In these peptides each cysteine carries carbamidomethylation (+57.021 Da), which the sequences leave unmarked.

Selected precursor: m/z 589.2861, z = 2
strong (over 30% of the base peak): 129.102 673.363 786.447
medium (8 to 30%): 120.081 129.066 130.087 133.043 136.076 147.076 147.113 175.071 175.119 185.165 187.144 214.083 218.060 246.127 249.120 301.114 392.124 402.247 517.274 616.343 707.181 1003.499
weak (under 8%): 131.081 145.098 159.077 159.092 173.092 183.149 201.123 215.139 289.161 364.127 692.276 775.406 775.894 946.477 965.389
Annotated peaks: imm(C(cam)) 133.043, a2 147.076, b2 175.071, y1 175.119, b3-H2O 214.083, GC internal 218.060, y2 289.161, a4 364.127, b4 392.124, y3 402.247, y4 517.274, y5 616.343, y6 673.363, y7 786.447, y8 946.477, y9 1003.499
Candidates:
#1 SSGCIGVDLNR [99%]
Modifications: only the fixed ones | Molecular formula: C46H80N16O18S | Bond coverage: 9 of 10 | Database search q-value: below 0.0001 | Source protein: Carboxypeptidase B2 (plasma) (cpb2, A0A8C4NRF0) | Taxon: Dicentrarchus labrax | Neutral mass: 1176.558 Da | Order not fixed by the main ion series: none

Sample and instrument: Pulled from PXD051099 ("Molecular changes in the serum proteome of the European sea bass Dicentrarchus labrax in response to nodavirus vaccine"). Sample from Dicentrarchus labrax. Experimental condition: material: blood serum. Enzyme used for proteolysis: trypsin. MS used: Orbitrap Exploris 480.